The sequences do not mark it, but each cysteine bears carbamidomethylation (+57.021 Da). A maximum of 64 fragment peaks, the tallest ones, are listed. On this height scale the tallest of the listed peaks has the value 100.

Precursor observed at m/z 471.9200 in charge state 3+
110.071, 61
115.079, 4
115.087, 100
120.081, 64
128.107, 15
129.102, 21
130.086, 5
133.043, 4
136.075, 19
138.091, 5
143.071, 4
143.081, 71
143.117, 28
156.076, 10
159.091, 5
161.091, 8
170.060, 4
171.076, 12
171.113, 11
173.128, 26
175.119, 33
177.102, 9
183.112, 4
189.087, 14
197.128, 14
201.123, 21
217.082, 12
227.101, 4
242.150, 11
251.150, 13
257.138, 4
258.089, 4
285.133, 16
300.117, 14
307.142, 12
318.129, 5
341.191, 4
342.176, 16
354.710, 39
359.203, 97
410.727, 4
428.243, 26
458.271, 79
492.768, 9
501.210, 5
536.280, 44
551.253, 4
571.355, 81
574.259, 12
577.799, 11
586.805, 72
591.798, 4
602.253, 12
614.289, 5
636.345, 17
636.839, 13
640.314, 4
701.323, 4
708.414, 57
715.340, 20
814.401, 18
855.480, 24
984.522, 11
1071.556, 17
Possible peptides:
1. AAVTSEFHLVPSR: 99%
Molecular formula: C63H100N18O19
Calculated monoisotopic mass: 1412.7412 Da
Mass error: -2.1 ppm
Protein match: Nectin-4 (NECTIN4, Q96NY8)
Position in protein: 202-214
Organism: Homo sapiens
Precursor neutral mass: 1412.738 Da
Matched peaks:
- 110.071: imm(H)
- 115.087: a2
- 120.081: imm(F)
- 143.081: b2
- 143.117: AV-CO internal
- 161.091: TS-CO internal
- 171.076: TS-H2O internal
- 171.113: AV internal
- 173.128: VT-CO internal
- 175.119: y1
- 183.112: VT-H2O internal
- 189.087: TS internal
- 197.128: VP internal
- 201.123: VT internal
- 217.082: SE internal
- 242.150: b3
- 251.150: HL internal
- 257.138: FH-CO internal
- 285.133: FH internal
- 300.117: TSE-H2O internal
- 318.129: TSE internal
- 341.191: y3-H2O
- 342.176: y3-NH3
- 354.710: y6(2+)
- 359.203: y3
- 428.243: y7(2+)
- 458.271: y4
- 492.768: y8(2+)
- 501.210: SEFH internal
- 536.280: y9(2+)
- 571.355: y5
- 577.799: y10-H2O(2+)
- 586.805: y10(2+)
- 636.345: y11(2+)
- 708.414: y6
- 855.480: y7
- 984.522: y8
- 1071.556: y9

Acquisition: The analysed material came from Homo sapiens. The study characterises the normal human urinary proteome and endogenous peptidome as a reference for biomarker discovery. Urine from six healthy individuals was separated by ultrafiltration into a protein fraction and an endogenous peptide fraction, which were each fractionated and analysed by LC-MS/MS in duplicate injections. MS2 fragmentation method: HCD.